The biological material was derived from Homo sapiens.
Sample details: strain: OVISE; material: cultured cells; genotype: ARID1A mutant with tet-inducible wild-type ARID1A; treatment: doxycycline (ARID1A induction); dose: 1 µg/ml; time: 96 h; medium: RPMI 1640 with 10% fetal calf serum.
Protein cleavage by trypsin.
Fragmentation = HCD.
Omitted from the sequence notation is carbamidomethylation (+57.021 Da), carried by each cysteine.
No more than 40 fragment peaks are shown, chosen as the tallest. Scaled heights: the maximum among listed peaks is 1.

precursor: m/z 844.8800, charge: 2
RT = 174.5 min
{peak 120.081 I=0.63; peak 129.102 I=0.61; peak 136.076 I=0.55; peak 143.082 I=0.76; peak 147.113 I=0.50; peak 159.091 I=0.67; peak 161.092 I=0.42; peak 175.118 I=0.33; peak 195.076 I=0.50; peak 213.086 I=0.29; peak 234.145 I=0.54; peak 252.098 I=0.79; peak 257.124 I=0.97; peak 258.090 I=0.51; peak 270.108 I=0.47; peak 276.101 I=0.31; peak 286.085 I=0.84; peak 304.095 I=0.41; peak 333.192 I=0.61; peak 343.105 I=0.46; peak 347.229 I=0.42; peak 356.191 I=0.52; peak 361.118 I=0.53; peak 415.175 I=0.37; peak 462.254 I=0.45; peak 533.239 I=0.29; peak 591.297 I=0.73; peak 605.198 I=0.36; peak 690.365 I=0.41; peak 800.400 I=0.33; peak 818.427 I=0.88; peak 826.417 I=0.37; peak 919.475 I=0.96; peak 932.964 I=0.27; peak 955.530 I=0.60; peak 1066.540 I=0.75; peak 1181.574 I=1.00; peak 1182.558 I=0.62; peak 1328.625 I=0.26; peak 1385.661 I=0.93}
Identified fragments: 147.113 = y1 +K, 234.145 = y2 +S, 347.229 = y3 +I, 462.254 = y4 +D, 591.297 = y5 +E, 690.365 = y6 +V, 818.427 = y8 +GA, 919.475 = y9 +T, 1066.540 = y10 +F, 1181.574 = y11 +D, 1328.625 = y12 +F, 1385.661 = y13 +G, 304.095 = b2 +[+42.0106]-TC, 361.118 = b3 +G, 129.102 = y1-H2O, 286.085 = b2-H2O, 343.105 = b3-H2O, 605.198 = b5-H2O, 276.101 = a2, 120.081 = imm. F
Potential peptides:
1. [+42.0106]-TCGFDFTGAVEDISK: almost certain
Modifications: acetylation on the N-terminus
Matched intensity: 54%
Cleavages seen: 12 of 14
Source protein: Aspartate aminotransferase, mitochondrial (GOT2, P00505)
Protein positions: 186-200
Organism: Homo sapiens
Precursor neutral mass: 1687.745 Da
Residues whose order the peaks leave open: T1-C2, G8-A9